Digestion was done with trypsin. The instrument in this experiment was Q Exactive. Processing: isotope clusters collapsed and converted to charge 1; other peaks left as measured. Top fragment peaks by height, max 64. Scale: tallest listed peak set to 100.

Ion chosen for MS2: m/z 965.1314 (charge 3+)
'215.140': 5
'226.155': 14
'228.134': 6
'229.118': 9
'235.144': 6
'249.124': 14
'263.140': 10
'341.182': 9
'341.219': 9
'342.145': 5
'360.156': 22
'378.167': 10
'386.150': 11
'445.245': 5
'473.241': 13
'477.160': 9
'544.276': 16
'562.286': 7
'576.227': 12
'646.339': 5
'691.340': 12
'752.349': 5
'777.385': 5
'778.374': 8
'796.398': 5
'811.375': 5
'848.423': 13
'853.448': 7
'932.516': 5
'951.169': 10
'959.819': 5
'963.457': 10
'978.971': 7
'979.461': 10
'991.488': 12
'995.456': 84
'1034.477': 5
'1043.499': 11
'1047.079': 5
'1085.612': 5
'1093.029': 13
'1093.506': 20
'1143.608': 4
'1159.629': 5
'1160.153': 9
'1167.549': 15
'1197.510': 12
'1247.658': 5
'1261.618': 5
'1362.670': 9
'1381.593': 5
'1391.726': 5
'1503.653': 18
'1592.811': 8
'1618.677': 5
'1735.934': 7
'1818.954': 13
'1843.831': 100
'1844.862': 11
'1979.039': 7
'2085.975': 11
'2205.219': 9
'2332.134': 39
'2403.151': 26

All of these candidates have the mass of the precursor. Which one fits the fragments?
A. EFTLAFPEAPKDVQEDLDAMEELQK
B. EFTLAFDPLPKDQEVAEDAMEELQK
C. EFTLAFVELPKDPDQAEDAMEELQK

Result: C, EFTLAFVELPKDPDQAEDAMEELQK. Ion types: b and y; matched: 9 for A, 9 for B and 16 for C.

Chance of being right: 99%
Annotated peaks: 646.34 [y5], 777.39 [y6], 848.42 [y7], 963.46 [y8], 1503.65 [y13], 752.35 [y13++], 1618.68 [y14], 1843.83 [y16], 978.97 [y17++], 2085.98 [y18], 1043.50 [y18++], 1093.03 [y19++], 2332.13 [y20], 2403.15 [y21], 378.17 [b3], 562.29 [b5], 1034.48 [y18-H2O++], 360.16 [b3-H2O], 473.24 [b4-H2O], 544.28 [b5-H2O], 691.34 [b6-H2O], 249.12 [a2], 215.14 [TL internal], 226.16 [PK internal], 229.12 [VE internal], 341.18 [PKD internal]